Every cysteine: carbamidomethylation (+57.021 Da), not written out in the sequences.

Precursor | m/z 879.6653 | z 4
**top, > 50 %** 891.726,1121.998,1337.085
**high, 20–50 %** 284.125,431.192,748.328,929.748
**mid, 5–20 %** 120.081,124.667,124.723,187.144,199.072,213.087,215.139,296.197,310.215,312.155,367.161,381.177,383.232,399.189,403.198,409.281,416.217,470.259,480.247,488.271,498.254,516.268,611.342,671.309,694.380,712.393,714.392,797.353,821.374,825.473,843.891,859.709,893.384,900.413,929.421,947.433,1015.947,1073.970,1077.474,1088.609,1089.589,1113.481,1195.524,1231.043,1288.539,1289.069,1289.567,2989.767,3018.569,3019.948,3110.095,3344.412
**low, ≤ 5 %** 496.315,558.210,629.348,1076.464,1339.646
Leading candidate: ESLSVLTIPDAFPDCALSEEKHECSAAAAGPDK
Assignment confidence: 90%
Chemical formula: C149H235N39O55S2; Calculated mass: 3514.6232 Da; Bonds covered: 14 of 32; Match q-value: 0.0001; Species: Mus musculus; Measured neutral mass: 3514.632 Da; Residues whose order the peaks leave open: E1-V5, P13-D14, C15-A16, L17-E20, K21-H22, C24-A29, G30-K33
Interpreted peaks: [(120.081, "F immonium"), (187.144, "internal-LT-CO"), (199.072, "b2-H2O+"), (213.087, "internal-PD"), (215.139, "internal-LT"), (284.125, "internal-PDA"), (312.155, "b3-H2O+"), (399.189, "b4-H2O+"), (416.217, "y4+"), (431.192, "internal-PDAF"), (488.271, "a5+"), (498.254, "b5-H2O+"), (516.268, "b5+"), (611.342, "b6-H2O+"), (629.348, "b6+"), (671.309, "y13++"), (712.393, "b7-H2O+"), (748.328, "y21+++"), (797.353, "y22+++"), (825.473, "b8-H2O+"), (891.726, "y25+++"), (900.413, "y17++"), (929.421, "y26+++"), (929.748, "y26+++ iso1"), (947.433, "y10+"), (1015.947, "y19++"), (1076.464, "y11+"), (1077.474, "y11+ iso1"), (1113.481, "y21-NH3++"), (1121.998, "y21++"), (1195.524, "y22++"), (1231.043, "y23++"), (1288.539, "y24++"), (1337.085, "y25++")]

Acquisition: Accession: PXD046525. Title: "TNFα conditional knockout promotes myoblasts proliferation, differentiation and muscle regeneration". This sample is of Mus musculus origin. The protein sample was treated with trypsin for digestion. Instrument = Orbitrap Exploris 480; fragmentation = HCD.